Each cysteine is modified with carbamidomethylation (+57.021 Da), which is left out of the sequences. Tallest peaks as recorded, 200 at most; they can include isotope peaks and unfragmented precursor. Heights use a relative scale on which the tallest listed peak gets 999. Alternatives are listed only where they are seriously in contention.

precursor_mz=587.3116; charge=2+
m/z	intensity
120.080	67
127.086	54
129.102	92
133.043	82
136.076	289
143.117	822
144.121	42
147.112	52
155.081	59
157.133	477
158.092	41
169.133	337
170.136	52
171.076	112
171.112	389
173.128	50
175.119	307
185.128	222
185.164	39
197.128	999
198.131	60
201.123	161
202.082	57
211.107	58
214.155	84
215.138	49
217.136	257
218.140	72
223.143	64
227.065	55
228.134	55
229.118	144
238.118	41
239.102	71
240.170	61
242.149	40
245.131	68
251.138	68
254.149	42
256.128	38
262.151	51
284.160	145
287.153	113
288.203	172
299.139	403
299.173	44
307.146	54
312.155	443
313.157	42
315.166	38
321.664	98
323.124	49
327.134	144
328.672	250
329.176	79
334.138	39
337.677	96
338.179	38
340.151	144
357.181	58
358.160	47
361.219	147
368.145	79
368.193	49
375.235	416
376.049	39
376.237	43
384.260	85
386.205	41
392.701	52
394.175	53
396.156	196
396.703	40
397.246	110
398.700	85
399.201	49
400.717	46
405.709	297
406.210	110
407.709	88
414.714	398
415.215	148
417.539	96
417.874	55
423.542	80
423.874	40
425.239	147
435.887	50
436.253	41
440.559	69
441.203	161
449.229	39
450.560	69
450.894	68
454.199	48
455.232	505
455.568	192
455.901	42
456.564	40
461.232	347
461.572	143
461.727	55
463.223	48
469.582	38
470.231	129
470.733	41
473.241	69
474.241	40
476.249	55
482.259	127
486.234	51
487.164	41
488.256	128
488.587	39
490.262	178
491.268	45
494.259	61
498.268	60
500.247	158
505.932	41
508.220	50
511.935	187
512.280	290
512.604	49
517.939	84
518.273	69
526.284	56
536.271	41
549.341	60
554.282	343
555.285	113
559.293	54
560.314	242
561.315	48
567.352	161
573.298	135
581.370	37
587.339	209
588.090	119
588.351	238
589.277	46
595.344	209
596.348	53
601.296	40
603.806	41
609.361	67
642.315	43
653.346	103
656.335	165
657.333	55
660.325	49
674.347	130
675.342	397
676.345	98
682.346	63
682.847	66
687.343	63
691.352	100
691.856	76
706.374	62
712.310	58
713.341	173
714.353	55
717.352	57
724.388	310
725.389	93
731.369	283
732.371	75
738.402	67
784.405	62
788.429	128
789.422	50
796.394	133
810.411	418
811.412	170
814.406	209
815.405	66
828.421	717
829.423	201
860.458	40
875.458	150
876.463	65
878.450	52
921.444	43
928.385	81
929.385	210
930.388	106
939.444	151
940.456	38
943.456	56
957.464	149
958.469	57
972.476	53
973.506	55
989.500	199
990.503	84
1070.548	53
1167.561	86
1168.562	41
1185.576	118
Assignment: ALNSIDGQISR (good, 90%)
Modified residues: none | Precursor error: -5.4 ppm | Intensity explained: 13%
Peak assignments: a2 at 157.133 | y1-NH3 at 158.092 | y1 at 175.119 | b2 at 185.128 | y2 at 262.151 | b3 at 299.173 | b4-H2O at 368.193 | y3 at 375.235 | y3 isotope at 376.237 | b4 at 386.205 | b5-NH3 at 482.259 | y5 at 560.314 | y5 isotope at 561.315 | y6 at 675.342 | y6 isotope at 676.345 | y7 at 788.429 | y8 at 875.458 | y8 isotope at 876.463 | y9-NH3 at 972.476 | y9 at 989.500 | y9 isotope at 990.503
Looks chimeric with: LMTDGFNSCK (2+), giving y1 at 147.112 | b2 at 245.131 | y2 at 307.146 | y3 at 394.175 | y4 at 508.220 | y6 at 712.310 | y8 at 928.385

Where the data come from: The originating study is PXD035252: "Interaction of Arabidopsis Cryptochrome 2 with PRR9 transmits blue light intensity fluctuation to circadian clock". Sampled organism(s): Arabidopsis thaliana. Sample details: genotype: PRR9:PRR9-GFP transgenic; material: seedlings; treatment: blue light 40 µmol m-2 s-1; time: 5 h blue light from ZT0 (ZT5); medium: MS medium with 3% sucrose; extract: GFP-Trap immunoprecipitation of PRR9-GFP, on-bead trypsin digest. The proteins had been digested by trypsin. MS2 spectra: HCD, acquired on Orbitrap Fusion Lumos.